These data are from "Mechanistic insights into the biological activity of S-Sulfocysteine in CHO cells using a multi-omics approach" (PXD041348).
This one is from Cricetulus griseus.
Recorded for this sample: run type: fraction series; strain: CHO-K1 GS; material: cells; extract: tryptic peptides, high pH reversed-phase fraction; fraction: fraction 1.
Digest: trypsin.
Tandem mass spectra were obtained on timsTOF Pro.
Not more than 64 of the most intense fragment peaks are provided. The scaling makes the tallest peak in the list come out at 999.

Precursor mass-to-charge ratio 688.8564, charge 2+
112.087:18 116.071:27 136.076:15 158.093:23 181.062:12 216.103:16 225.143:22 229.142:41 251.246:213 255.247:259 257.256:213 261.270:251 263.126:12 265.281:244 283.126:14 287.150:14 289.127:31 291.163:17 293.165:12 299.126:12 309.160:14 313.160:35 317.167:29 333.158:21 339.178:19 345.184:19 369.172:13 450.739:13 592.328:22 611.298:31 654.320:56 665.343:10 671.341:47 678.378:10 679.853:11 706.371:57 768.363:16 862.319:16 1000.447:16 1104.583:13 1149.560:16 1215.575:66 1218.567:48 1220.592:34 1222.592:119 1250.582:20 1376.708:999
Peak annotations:
- R-NH3 immonium, 112.09
- y1-NH3, 158.09
- b3, 592.33
- y7-NH3, 654.32
- y7, 671.34
- a4, 678.38
- precursor-H2O²⁺, 679.85
- b4, 706.37
- y8-NH3, 768.36
- precursor, 1376.71
Putative peptide: (+304.21)-SAENPPSGSAR (toss-up)
Neutral mass: 1375.698 Da